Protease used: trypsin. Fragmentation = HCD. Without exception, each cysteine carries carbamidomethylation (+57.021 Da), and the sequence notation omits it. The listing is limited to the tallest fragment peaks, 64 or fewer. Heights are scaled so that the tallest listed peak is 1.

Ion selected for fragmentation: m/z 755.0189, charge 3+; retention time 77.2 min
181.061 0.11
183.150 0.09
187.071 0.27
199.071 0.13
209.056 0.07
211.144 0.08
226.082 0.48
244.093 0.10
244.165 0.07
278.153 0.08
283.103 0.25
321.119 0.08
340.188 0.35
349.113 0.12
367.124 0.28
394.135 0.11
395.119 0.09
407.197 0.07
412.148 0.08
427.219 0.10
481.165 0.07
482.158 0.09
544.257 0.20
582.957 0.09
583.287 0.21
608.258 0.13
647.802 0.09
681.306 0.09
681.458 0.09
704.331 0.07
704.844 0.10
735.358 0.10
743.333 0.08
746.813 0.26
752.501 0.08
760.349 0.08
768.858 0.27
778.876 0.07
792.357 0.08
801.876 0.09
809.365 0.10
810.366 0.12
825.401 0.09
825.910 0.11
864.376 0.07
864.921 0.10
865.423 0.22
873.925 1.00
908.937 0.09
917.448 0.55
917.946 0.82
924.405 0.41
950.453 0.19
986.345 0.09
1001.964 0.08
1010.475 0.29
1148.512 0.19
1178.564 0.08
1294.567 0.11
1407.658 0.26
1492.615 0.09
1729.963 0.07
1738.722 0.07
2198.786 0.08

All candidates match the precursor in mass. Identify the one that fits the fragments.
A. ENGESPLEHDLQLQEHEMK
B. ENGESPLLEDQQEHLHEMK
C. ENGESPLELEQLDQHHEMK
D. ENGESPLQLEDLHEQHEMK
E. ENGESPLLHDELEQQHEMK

ENGESPLELEQLDQHHEMK, labeled C. The number of matched b and y ions is 11 for A, 11 for B, 16 for C, 10 for D and 9 for E.

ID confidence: 99%
Fragment annotation: y2 at 278.153, y3 at 407.197, y4 at 544.257, y5 at 681.306, y6 at 809.365, y7 at 924.405, y10 at 1294.567, y10²⁺ at 647.802, y11 at 1407.658, y11²⁺ at 704.331, y12²⁺ at 768.858, y13²⁺ at 825.401, y14²⁺ at 873.925, y15²⁺ at 917.448, y17²⁺ at 1010.475, b2 at 244.093, y6-NH3 at 792.357, y9-NH3 at 1148.512, y12-NH3²⁺ at 760.349, y14-H2O²⁺ at 864.921, y14-NH3²⁺ at 865.423, y15-NH3²⁺ at 908.937, y17-NH3²⁺ at 1001.964, b2-H2O at 226.082, b3-H2O at 283.103, b4-H2O at 412.148, internal PL-CO at 183.150, internal GE at 187.071, internal PL at 211.144, internal PLE at 340.188, internal ESPL at 427.219, y15²⁺ 13C at 917.946